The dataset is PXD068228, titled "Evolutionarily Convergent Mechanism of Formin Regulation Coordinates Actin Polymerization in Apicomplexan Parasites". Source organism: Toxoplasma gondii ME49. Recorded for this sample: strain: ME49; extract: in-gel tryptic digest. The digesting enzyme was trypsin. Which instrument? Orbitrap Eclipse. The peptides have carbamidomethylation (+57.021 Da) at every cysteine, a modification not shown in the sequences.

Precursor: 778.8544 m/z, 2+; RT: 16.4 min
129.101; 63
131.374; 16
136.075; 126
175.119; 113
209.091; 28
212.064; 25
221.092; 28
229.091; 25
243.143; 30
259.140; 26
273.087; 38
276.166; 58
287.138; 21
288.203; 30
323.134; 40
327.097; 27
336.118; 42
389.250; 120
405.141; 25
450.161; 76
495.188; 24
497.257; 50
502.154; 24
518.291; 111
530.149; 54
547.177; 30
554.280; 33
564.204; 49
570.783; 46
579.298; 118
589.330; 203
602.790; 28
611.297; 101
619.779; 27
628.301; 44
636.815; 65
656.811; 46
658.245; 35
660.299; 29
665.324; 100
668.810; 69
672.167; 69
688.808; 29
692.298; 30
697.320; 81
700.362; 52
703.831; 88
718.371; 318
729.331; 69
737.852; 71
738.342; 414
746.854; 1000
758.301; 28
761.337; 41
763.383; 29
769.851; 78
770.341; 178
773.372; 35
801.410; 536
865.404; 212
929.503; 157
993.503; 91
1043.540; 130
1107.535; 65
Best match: YGDNNKM[Oxidation]EAELTR, near certain
Mods: oxidation on M7
Formula: C63H101N19O25S
Mass error: +0.4 ppm
Matched intensity: 75%
Bonds covered: 12 of 12
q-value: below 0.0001
Observed mass: 1555.694 Da
Residues whose order the peaks leave open: none
Assignments:
129.101; 63 unknown
131.374; 16 unknown
136.075; 126 Y immonium
175.119; 113 y1
209.091; 28 unknown
212.064; 25 unknown
221.092; 28 b2
229.091; 25 int NN
243.143; 30 int NK
259.140; 26 y2-NH3
273.087; 38 unknown
276.166; 58 y2
287.138; 21 unknown
288.203; 30 unknown
323.134; 40 unknown
327.097; 27 unknown
336.118; 42 b3
389.250; 120 y3
405.141; 25 unknown
450.161; 76 b4
495.188; 24 unknown
497.257; 50 y8++
502.154; 24 unknown
518.291; 111 y4
530.149; 54 unknown
547.177; 30 b5-NH3
554.280; 33 y9++
564.204; 49 b5
570.783; 46 unknown
579.298; 118 y10-CH4SO++
589.330; 203 y5
602.790; 28 unknown
611.297; 101 y10++
619.779; 27 unknown
628.301; 44 unknown
636.815; 65 y11-CH4SO++
656.811; 46 unknown
658.245; 35 unknown
660.299; 29 y11-NH3++
665.324; 100 y12-CH4SO++
668.810; 69 y11++
672.167; 69 unknown
688.808; 29 y12-NH3++
692.298; 30 b6
697.320; 81 y12++
700.362; 52 y6-H2O
703.831; 88 unknown
718.371; 318 y6
729.331; 69 unknown
737.852; 71 unknown
738.342; 414 unknown
746.854; 1000 parent-CH4SO++
758.301; 28 unknown
761.337; 41 unknown
763.383; 29 unknown
769.851; 78 parent-H2O++
770.341; 178 parent-NH3++
773.372; 35 unknown
801.410; 536 y7-CH4SO
865.404; 212 y7
929.503; 157 y8-CH4SO
993.503; 91 y8
1043.540; 130 y9-CH4SO
1107.535; 65 y9